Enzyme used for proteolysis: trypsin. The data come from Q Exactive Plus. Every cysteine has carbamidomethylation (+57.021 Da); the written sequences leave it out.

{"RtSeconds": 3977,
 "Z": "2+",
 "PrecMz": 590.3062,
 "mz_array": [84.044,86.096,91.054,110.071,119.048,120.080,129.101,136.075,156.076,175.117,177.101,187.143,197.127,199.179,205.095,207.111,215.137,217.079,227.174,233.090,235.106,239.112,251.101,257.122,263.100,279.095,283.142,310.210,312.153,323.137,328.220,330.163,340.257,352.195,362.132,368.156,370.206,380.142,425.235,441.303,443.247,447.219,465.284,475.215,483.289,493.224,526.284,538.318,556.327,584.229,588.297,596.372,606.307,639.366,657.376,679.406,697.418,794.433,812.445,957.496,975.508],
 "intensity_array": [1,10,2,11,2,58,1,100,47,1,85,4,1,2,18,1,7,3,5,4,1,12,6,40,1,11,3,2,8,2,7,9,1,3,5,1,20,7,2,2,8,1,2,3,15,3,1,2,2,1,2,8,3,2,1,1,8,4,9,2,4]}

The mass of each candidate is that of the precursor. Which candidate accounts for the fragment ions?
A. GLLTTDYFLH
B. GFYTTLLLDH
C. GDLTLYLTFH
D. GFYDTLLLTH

GFYDTLLLTH, listed as D.

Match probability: 99%
Fragment matches:
m/z 156.076: y1 +H
m/z 257.122: y2 +T
m/z 370.206: y3 +L
m/z 483.289: y4 +L
m/z 596.372: y5 +L
m/z 697.418: y6 +T
m/z 812.445: y7 +D
m/z 975.508: y8 +Y
m/z 205.095: b2 +GF
m/z 368.156: b3 +Y
m/z 584.229: b5 +DT
m/z 239.112: y2-H2O
m/z 352.195: y3-H2O
m/z 679.406: y6-H2O
m/z 794.433: y7-H2O
m/z 957.496: y8-H2O
m/z 177.101: a2
m/z 187.143: internal-TL-CO
m/z 197.127: internal-TL-H2O
m/z 199.179: internal-LL-CO
m/z 215.137: internal-TL
m/z 217.079: internal-DT
m/z 227.174: internal-LL
m/z 251.101: internal-YD-CO
m/z 279.095: internal-YD
m/z 310.210: internal-TLL-H2O
m/z 312.153: internal-DTL-H2O
m/z 328.220: internal-TLL
m/z 330.163: internal-DTL
m/z 340.257: internal-LLL
m/z 362.132: internal-YDT-H2O
m/z 380.142: internal-YDT
m/z 441.303: internal-TLLL
m/z 443.247: internal-DTLL
m/z 493.224: internal-YDTL
m/z 86.096: imm(L/I)
m/z 110.071: imm(H)
m/z 120.080: imm(F)
m/z 136.075: imm(Y)